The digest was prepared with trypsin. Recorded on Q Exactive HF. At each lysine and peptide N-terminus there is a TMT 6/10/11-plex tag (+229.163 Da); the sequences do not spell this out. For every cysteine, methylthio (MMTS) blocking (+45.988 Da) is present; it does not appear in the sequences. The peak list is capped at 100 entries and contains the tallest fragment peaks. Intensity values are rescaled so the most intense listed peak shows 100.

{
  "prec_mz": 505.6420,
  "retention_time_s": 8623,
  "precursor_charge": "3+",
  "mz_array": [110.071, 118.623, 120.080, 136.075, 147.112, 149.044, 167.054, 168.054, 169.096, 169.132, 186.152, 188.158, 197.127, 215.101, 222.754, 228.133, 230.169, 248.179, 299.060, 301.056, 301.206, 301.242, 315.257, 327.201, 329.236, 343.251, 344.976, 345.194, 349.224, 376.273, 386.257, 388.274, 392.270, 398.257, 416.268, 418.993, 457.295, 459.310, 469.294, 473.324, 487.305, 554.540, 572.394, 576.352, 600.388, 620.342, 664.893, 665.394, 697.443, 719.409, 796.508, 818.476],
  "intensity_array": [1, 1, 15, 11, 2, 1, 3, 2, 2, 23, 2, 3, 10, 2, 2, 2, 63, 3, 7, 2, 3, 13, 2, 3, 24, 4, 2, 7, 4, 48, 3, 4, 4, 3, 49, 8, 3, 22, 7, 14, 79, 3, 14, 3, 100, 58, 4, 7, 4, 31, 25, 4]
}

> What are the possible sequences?
1) VSALPVVDEK [very strong]

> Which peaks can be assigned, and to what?
169.132: int. PV-CO, 197.127: int. PV, 215.101: int. VD, 230.169: intact tag, 301.242: a1, 329.236: b1, 376.273: y1, 388.274: a2, 398.257: b2-H2O, 416.268: b2, 459.310: a3, 469.294: b3-H2O, 487.305: b3, 572.394: a4, 600.388: b4, 620.342: y3, 697.443: b5, 719.409: y4, 796.508: b6, 818.476: y5

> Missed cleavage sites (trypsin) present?
No missed cleavages.

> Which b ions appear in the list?
b1, b2, b3, b4, b5 and b6.

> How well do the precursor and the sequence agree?
The calculated m/z comes out at 505.6447, for an error of -5.3 ppm.